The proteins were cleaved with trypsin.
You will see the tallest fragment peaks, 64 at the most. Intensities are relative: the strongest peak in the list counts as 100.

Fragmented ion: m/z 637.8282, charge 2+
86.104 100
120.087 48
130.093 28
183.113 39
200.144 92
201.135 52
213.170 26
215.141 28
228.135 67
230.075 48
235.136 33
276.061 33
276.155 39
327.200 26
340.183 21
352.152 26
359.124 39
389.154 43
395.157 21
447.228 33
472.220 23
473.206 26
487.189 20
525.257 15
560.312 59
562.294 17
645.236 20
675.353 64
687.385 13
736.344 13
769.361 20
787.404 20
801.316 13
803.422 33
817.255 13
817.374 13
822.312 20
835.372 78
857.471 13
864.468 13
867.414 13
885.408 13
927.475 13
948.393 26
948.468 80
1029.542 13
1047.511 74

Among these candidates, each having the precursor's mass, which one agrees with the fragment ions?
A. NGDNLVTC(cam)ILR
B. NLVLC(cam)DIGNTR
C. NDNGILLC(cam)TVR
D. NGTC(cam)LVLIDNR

NLVLC(cam)DIGNTR, option B.

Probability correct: 0.99
Identified fragments: 447.228 y4, 560.312 y5, 675.353 y6, 835.372 y7, 948.468 y8, 1047.511 y9, 228.135 b2, 327.200 b3, 817.374 y7-H2O, 1029.542 y9-H2O, 867.414 b8-H2O, 200.144 a2, 389.154 int. LC(cam)D